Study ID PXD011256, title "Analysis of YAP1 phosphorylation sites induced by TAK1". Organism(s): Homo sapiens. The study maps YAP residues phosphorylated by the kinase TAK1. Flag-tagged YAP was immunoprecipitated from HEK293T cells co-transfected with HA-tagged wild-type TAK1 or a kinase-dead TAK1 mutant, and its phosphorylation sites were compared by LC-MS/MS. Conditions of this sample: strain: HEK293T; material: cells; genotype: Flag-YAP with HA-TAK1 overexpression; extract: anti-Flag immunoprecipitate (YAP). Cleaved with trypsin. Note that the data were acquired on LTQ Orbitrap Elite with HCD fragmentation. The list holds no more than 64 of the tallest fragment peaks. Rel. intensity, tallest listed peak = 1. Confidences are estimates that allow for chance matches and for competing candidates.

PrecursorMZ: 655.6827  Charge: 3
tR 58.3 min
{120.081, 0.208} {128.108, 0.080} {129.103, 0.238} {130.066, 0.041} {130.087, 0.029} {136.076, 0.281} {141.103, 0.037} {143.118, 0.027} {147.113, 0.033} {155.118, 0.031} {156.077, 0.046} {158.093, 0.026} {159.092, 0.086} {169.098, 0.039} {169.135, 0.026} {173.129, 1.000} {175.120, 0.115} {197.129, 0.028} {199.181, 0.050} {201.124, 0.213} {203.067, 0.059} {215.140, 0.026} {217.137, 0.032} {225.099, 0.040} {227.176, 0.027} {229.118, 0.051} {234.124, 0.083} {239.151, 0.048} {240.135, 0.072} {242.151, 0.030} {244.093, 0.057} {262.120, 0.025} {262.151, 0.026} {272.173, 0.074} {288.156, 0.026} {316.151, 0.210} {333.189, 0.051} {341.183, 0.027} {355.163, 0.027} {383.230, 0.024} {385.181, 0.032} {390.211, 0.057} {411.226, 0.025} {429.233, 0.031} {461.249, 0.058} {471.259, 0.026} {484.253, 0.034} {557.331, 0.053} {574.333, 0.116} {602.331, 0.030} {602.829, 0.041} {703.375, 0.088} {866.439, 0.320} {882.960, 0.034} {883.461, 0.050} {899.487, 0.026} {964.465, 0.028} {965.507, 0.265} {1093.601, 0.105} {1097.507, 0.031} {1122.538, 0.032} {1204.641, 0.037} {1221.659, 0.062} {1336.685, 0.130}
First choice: TVSDLIDQKVYELQASR [99%]
Modified residues: none
Calculated monoisotopic mass: 1964.0215 Da
Mass error: +2.4 ppm
Matched intensity: 67%
Stretches of unproven order: T1-V2, D4-I6
Identified fragments: y1 +R (175.12); y2 +S (262.15); y3 +A (333.19); y4 +Q (461.25); y5 +L (574.33); y6 +E (703.38); y7 +Y (866.44); y8 +V (965.51); y9 +K (1093.60); y10 +Q (1221.66); y11 +D (1336.69); y15 2+ (882.96); b2 +TV (201.12); b3 +S (288.16); y1-NH3 (158.09); y10-NH3 (1204.64); y10-H2O 2+ (602.33); a2 (173.13); internal LI-CO (199.18); internal SD (203.07); internal LI (227.18); internal DL (229.12); internal LQ (242.15); internal DQ (244.09); internal SDL (316.15); internal SDLI (429.23); internal DQKV (471.26); imm(Y) (136.08); y10-H2O 2+ isotope (602.83); y15 2+ isotope (883.46)